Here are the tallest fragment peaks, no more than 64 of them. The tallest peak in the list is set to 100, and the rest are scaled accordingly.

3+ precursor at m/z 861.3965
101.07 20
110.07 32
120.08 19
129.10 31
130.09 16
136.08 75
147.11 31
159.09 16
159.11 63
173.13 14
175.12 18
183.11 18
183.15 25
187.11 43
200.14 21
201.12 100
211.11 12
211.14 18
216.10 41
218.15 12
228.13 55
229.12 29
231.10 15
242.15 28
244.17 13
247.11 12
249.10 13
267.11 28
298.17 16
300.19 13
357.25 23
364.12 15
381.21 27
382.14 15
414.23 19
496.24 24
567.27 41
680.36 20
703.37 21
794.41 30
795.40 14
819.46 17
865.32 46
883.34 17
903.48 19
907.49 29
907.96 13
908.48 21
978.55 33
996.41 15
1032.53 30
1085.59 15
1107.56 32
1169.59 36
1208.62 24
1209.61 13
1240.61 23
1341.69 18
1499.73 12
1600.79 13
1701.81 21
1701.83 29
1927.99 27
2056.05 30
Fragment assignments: 147.11 = y1 | 218.15 = y2 | 381.21 = y3 | 496.24 = y4 | 567.27 = y5 | 680.36 = y6 | 794.41 = y7 | 907.49 = y8 | 1107.56 = y10 | 1208.62 = y11 | 1499.73 = y13 | 267.11 = b2 | 382.14 = b3 | 883.34 = b7 | 996.41 = b8 | 129.10 = y1-H2O | 130.09 = y1-NH3 | 200.14 = y2-H2O | 201.12 = y2-NH3 | 249.10 = b2-H2O | 364.12 = b3-H2O | 865.32 = b7-H2O | 216.10 = internal SQ | 228.13 = internal LN | 231.10 = internal TE | 101.07 = immonium Q | 110.07 = immonium H | 136.08 = immonium Y | 159.09 = immonium W
Best candidate: EHDWNNSISQYTEALNIADYAK
Estimated probability: 99%
Alternative assignments: none found
Modifications: none | Chemical formula: C113H164N30O40 | Calculated mass: 2581.1721 Da | Mass error: -1.7 ppm | Share of listed intensity explained: 52% | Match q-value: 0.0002 | Observed mass: 2581.168 Da | Order taken from the database: E1-H2, W4-S7, Q10-Y11, E13-A14

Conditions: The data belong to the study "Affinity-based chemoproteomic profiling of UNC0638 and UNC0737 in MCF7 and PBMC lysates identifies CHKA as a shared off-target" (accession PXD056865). The sample comes from Homo sapiens. Lysates competed with 20 µM compound or DMSO, enriched on UNC0965 streptavidin beads, eluted, reduced, alkylated, precipitated, trypsin digested, SPE desalted; nano-UPLC EASY-spray C18, 60 min gradient, Q Exactive DDA top15 HCD, label-free quantification. The sample: strain: MCF7; material: whole cell lysate; extract: affinity pull-down on immobilised UNC0965 (biotinylated UNC0638). The protease here was trypsin. The data come from Q Exactive. Peaks come from MaxQuant's processed lists, in which most multiply charged fragments are given as 1+.